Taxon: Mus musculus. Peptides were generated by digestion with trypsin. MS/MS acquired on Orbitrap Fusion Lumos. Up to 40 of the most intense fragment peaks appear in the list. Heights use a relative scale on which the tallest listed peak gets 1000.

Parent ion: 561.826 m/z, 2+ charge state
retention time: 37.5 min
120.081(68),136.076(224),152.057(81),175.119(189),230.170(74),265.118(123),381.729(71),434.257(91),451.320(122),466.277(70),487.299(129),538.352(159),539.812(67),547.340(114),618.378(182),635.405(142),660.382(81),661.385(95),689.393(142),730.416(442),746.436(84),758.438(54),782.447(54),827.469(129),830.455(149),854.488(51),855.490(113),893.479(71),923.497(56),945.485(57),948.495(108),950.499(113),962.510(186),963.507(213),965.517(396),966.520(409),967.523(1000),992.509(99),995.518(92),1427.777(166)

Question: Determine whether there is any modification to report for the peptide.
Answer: Yes. What should be reported: a TMTpro tag on the N-terminus.

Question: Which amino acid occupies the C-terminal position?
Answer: The residue is arginine (R).

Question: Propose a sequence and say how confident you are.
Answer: (tmtpro)-ELAQTTR (0.95)

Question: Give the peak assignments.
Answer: 175.119: y1; 689.393: y6; 434.257: b1; 547.340: b2; 618.378: b3; 746.436: b4; 830.455: b5-NH3

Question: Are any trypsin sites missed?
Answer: The peptide contains none.